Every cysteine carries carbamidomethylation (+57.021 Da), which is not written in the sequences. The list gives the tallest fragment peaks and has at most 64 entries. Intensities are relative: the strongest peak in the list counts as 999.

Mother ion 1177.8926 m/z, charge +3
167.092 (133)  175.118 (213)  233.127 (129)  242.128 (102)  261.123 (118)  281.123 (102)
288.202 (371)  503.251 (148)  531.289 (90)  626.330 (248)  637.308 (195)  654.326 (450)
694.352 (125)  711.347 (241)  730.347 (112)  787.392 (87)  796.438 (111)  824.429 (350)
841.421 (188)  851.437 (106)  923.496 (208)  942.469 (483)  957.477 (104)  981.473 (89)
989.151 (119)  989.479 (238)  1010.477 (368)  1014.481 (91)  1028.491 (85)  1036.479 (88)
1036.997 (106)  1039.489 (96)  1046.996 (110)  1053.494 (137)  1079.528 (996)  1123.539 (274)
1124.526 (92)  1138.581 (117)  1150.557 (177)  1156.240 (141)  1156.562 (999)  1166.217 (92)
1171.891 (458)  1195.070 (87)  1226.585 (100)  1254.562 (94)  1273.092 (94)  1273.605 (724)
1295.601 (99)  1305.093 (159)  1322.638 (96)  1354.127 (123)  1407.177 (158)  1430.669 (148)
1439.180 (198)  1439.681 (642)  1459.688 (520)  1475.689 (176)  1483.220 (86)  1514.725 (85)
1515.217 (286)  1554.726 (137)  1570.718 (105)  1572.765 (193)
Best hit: none found

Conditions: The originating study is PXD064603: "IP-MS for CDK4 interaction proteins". Biological source: Homo sapiens. Sample details: strain: HEK-293T; material: cells; genotype: Flag empty vector; treatment: anti-Flag immunoprecipitation; time: 48 h after transfection; extract: Flag M2-agarose pull-down, SDS-PAGE. The protease used was trypsin. The peptide ions were fragmented by HCD; the mass spectrometer was Orbitrap Fusion Lumos.